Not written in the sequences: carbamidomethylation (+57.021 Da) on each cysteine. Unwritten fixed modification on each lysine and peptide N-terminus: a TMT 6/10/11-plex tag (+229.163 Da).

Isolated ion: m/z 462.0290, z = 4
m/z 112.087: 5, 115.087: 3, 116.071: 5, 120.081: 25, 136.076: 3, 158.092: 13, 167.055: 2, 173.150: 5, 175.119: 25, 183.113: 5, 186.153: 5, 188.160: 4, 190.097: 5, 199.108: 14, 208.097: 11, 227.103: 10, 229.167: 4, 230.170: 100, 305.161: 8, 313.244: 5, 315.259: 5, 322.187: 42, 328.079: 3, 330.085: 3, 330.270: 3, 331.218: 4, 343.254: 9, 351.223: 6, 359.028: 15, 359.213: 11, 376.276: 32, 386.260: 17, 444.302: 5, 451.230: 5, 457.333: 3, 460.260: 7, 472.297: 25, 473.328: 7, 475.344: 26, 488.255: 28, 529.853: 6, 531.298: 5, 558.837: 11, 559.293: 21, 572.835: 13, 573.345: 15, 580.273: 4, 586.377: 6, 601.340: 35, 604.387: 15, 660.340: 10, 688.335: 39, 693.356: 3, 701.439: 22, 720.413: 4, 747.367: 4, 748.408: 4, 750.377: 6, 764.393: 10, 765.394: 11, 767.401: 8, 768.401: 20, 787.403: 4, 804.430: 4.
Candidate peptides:
1) EEAEVKPEVK: 0.99
PTMs: only the fixed ones; Calculated monoisotopic mass: 1844.0864 Da; Mass error: +0.3 ppm; Explained intensity: 45%; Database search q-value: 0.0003; Order not shown by the fragments: none
Marked peaks:
376.276  y1
475.344  y2
604.387  y3
701.439  y4
351.223  y4 2+
529.853  y5 2+
359.213  b1
488.255  b2
559.293  b3
688.335  b4
787.403  b5
572.835  b6 2+
457.333  y2-H2O
586.377  y3-H2O
331.218  a1
460.260  a2
531.298  a3
660.340  a4
230.170  whole tag

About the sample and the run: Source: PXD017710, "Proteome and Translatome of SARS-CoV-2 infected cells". Source species: Homo sapiens. Digestion of the proteins employed trypsin. MS/MS on Q Exactive HF, fragmentation by HCD.